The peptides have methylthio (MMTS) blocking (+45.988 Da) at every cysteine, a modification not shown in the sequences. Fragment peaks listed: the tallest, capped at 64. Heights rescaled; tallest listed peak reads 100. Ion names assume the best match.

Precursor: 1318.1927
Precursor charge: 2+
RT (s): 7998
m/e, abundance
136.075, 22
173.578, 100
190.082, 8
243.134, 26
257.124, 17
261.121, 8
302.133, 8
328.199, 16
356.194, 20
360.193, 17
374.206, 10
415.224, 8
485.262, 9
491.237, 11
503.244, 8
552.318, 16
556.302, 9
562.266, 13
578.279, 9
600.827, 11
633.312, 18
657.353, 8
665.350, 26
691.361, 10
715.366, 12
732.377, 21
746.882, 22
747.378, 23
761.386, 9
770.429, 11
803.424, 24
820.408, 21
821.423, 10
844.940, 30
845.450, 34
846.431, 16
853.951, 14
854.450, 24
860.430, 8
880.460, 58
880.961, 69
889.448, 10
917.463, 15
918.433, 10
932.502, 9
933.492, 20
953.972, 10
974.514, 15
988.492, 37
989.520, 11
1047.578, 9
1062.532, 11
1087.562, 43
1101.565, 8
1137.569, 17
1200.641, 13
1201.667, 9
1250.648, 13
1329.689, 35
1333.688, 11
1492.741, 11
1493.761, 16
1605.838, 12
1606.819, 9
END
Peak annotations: immonium Y (136.075), y2 (190.082), int(GAGA) (257.124), y3 (261.121), int(TAE) (302.133), a5 (328.199), b5 (356.194), int(PVY) (360.193), y4 (374.206), int(EILE) (485.262), int(PVYM) (491.237), y5 (503.244), b7 (552.318), int(PVYMA) (562.266), int(PVYMAA) (633.312), b8 (715.366), b9 (846.431), b10 (917.463), b11 (988.492), b12 (1087.562), b13 (1200.641), b14 (1329.689), b15 (1492.741), b16 (1605.838)
Possible sequences: {"VGAGAPVYMAAVLEYLTAEILELAGN": "confident, 99%"}
Elemental formula: C120H191N27O37S; Monoisotopic mass: 2634.3615 Da; Precursor mass error: +3.5 ppm; Backbone bonds with an ion: 15 of 25; Order not shown by the fragments: V1-A5, P6-V7, T17-L21, G25-N26

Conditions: Biological source: Mus musculus. The sample was digested using trypsin. Acquired on Orbitrap Fusion ETD with HCD.